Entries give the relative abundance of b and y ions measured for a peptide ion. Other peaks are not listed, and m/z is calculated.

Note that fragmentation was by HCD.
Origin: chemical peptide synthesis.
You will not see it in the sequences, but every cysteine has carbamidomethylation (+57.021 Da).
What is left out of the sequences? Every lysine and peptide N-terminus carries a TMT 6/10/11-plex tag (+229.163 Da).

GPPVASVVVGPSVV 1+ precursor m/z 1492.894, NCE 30
936.572,100 b8
1035.640,85 b9
837.503,66 b7
1092.661,39 b10
738.435,35 b6
651.403,26 b5
580.366,24 b4
1206.709,12 y13
287.192,7 b1
384.244,5 b2
1276.746,5 b12
1375.815,5 b13
401.239,3 y4

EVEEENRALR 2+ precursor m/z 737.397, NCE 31
175.119,100 y1
1299.674,64 b9
558.294,60 y9^2
845.409,58 b5
629.384,48 y5
587.324,46 b3
650.341,34 b9^2
1115.580,34 y9
359.213,32 b1
887.469,30 y7
959.452,24 b6
758.427,20 y6
458.281,16 b2
593.799,12 b8^2
288.203,10 y2
515.341,10 y4

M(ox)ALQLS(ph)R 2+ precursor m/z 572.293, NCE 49
175.119,100 y1
448.243,42 b2
377.206,27 b1
561.327,14 b3

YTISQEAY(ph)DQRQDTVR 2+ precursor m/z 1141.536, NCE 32
375.235,100 y3
902.480,93 y7
1380.592,59 b9
494.281,40 b2
607.365,40 b3
175.119,39 y1
393.234,37 b1
951.498,30 b6
945.423,19 y15^2
694.397,16 b4
822.456,16 b5
1054.480,15 b15^2
1907.837,15 b13
1022.536,14 b7
618.321,13 y5
490.262,12 y4
1331.574,11 y10
274.187,10 y2
1675.707,10 y13
954.422,9 b13^2
1017.507,7 y8
1889.839,7 y15
774.422,6 y6
838.357,6 y13^2
1260.537,6 y9
894.899,4 y14^2
1004.946,4 b14^2
1460.617,4 y11
832.880,3 b11^2
1265.565,3 b8
1792.810,3 b12
1508.651,2 b10
1588.675,2 y12

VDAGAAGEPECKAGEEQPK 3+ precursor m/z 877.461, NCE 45
444.266,100 b2
473.328,93 y2
572.324,43 b4
643.361,43 b5
329.239,33 b1
900.462,33 b8
771.420,27 b7
714.398,26 b6
376.276,24 y1
515.303,20 b3
916.494,10 y6
987.531,7 y7
730.430,6 y4
601.387,5 y3
1126.558,5 b10
822.427,3 b12^2
865.961,3 y11^2
752.913,2 y9^2
859.472,2 y5
886.456,2 b14^2
997.515,2 b9
1286.588,2 b11
430.240,1 y5^2
857.945,1 b13^2
950.977,1 b15^2
1015.499,1 b16^2

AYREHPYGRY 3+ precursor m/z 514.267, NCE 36
655.320,100 y5
182.081,50 y1
492.267,45 b6^2
443.740,32 b5^2
602.309,24 b8^2
558.267,20 y4
792.379,20 y6
310.690,19 b3^2
375.211,18 b4^2
573.798,15 b7^2
395.204,13 y3
464.271,13 b2
328.164,12 y5^2
301.207,11 b1
921.421,9 y7

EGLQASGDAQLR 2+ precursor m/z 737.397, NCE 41
487.299,100 y4
175.119,55 y1
657.377,37 b4
416.234,33 b2
529.318,33 b3
359.213,31 b1
987.494,27 b8
728.414,19 b5
1115.580,14 y11
817.416,10 y8
288.203,9 y2
1058.532,9 b9
746.379,7 y7
815.446,6 b6
945.475,6 y9
659.347,5 y6
1186.590,4 b10
602.326,3 y5
872.468,3 b7